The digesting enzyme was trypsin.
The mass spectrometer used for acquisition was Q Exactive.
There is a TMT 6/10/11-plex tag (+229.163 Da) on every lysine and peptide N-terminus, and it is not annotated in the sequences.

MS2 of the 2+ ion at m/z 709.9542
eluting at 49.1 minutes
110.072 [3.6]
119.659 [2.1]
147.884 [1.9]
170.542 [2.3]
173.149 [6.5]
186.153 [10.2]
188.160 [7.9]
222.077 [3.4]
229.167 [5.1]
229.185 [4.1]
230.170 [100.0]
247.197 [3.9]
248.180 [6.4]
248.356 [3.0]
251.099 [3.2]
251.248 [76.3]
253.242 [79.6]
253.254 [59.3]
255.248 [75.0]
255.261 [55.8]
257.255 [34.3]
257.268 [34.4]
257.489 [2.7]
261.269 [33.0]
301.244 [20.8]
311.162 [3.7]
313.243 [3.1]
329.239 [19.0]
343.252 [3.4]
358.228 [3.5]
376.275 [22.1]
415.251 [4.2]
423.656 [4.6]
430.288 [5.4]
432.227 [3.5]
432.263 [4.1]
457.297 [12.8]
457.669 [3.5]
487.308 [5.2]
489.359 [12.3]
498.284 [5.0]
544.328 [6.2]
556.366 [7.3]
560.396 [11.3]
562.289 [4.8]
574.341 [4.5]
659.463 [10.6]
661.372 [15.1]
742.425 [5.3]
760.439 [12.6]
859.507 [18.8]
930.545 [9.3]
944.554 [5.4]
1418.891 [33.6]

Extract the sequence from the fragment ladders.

From precursor m/z 709.9542 and charge 2+, the neutral mass comes to 1417.894 Da.

From the C-terminus, the y series, with water plus one proton (19.018) as its origin:
y1 376.275: +357.257 = K(+229.16)
y2 489.359: +113.084 = L/I
y3 560.396: +71.037 = A
y4 659.463: +99.067 = V
Subtract the last y ion from the whole peptide (MH+): 759.44 = an unassigned stretch

With a proton (1.007) as the starting point, the b ladder from the N-terminus reads:
b1 329.239: +328.232 = V with the terminal +229.16
b2 430.288: +101.049 = T
b3 487.308: +57.020 = G
b4 574.341: +87.033 = S
b5 661.372: +87.031 = S
b6 760.439: +99.067 = V
b7 859.507: +99.068 = V
b8 930.545: +71.038 = A
MH+ - H2O - last b ion: 470.35 = possibly K(+229.16) + L/I (order not shown)

The matching peptide is VTGSSVVAIK; 1417.891 Da is its calculated mass. Telling L from I takes more than these masses.

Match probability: 99%
Fragment annotation: 230.170 -> tag ion | 301.244 -> a1 | 329.239 -> b1 | 376.275 -> y1 | 430.288 -> b2 | 487.308 -> b3 | 489.359 -> y2 | 560.396 -> y3 | 574.341 -> b4 | 659.463 -> y4 | 661.372 -> b5 | 742.425 -> b6-H2O | 760.439 -> b6 | 859.507 -> b7 | 930.545 -> b8 | 1418.891 -> p